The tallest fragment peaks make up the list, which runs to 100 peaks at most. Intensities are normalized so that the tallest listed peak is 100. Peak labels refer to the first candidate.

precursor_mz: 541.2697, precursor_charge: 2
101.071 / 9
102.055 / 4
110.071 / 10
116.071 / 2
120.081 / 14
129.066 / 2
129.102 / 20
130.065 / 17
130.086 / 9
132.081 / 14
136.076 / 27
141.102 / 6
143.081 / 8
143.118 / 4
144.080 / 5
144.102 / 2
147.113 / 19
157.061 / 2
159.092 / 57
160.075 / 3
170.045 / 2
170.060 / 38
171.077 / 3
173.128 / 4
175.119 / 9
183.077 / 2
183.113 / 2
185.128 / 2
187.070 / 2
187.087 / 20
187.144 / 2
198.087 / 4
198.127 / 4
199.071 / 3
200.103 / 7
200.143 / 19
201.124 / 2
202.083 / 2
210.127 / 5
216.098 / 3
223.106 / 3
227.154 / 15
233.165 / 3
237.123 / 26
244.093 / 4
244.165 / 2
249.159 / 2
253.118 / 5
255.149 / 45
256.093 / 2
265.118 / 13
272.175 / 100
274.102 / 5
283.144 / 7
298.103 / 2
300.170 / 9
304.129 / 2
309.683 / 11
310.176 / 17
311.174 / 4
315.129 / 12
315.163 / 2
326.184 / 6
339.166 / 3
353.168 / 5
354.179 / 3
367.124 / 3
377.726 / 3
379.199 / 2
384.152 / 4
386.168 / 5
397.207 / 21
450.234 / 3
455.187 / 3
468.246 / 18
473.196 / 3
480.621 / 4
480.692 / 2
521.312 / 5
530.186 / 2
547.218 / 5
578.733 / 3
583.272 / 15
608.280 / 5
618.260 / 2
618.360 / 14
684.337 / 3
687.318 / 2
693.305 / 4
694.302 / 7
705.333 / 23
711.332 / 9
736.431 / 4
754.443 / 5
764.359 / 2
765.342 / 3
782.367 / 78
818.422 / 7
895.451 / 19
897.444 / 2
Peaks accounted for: 101.071 -> Imm-Q | 129.102 -> y1-H2O | 130.086 -> y1-NH3 | 136.076 -> Imm-Y | 147.113 -> y1 | 159.092 -> Imm-W | 185.128 -> int IA | 187.070 -> int DA | 200.103 -> int AQ | 216.098 -> int QD-CO | 244.093 -> int QD | 256.093 -> int DAS-H2O | 272.175 -> a2 | 274.102 -> int DAS | 300.170 -> b2 | 310.176 -> y2 | 315.129 -> int AQD | 379.199 -> y3-H2O | 386.168 -> int AQDA | 397.207 -> y3 | 450.234 -> y4-H2O | 468.246 -> y4 | 583.272 -> y5 | 694.302 -> y6-NH3 | 711.332 -> y6 | 764.359 -> y7-H2O | 765.342 -> y7-NH3 | 782.367 -> y7 | 895.451 -> y8
Candidate: WIAQDASYK
Est. probability: 99%
Chemical formula: C50H72N12O15 | Theoretical neutral mass: 1080.5240 Da | Mass error: +0.8 ppm | Intensity explained: 50% | Bond coverage: 8 of 8 | Protein: Large ribosomal subunit protein eL15 (RpL15, O17445) | Position in protein: 120-128 | Protein's organism: Drosophila melanogaster | Residues whose order the peaks leave open: none

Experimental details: The analysed material came from Drosophila melanogaster. The sample was digested using trypsin. The fragmentation method was HCD, and the measurements were made on Q Exactive.